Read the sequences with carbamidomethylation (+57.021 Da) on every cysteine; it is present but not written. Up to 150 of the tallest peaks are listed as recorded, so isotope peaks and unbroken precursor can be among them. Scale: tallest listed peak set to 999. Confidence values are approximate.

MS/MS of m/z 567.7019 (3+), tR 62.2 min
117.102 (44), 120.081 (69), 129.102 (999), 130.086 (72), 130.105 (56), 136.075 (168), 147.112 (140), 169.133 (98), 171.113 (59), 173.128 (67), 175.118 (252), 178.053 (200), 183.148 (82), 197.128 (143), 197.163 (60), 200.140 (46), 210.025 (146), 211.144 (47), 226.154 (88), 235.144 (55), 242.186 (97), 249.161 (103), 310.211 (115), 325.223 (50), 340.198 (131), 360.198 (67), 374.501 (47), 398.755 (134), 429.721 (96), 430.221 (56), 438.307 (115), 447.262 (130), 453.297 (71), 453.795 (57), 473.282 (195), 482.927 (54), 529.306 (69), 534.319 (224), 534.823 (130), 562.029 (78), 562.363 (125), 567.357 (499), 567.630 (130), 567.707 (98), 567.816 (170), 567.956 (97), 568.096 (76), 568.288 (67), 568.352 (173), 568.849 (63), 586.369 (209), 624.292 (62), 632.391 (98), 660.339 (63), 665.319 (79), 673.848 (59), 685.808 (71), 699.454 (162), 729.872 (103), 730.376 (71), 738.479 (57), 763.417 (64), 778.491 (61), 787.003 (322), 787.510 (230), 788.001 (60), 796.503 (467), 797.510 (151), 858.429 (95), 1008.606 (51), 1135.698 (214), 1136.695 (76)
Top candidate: KPVLKPNKPLILANR [99%]
Modifications: none | Formula: C79H141N23O18 | Explained intensity: 39% | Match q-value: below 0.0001 | Source protein: Small ribosomal subunit protein mS37 (CHCHD1, Q96BP2) | Taxon: Homo sapiens | Residues the ladder does not order: P6-K8, A13-N14
Marked peaks: [(175.12, "y1+"), (360.20, "y3+"), (473.28, "y4+"), (586.37, "y5+"), (699.45, "y6+"), (796.50, "y7+"), (398.76, "y7++"), (1135.70, "y10+"), (632.39, "y11++"), (738.48, "y13++"), (787.00, "y14++"), (226.15, "b2+"), (325.22, "b3+"), (438.31, "b4+"), (453.30, "b8++"), (778.49, "y14-NH3++"), (211.14, "b4-NH3++"), (562.03, "p-NH3+++"), (310.21, "internal PVL"), (340.20, "internal KPN"), (453.80, "b8++ M+1"), (562.36, "p-NH3+++ M+1"), (787.51, "y14++ M+1"), (797.51, "y7+ M+1"), (1136.70, "y10+ M+1")]

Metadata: Organisms in this study: Homo sapiens and Mus musculus. Peptides were generated by digestion with trypsin. Data were collected on Q Exactive.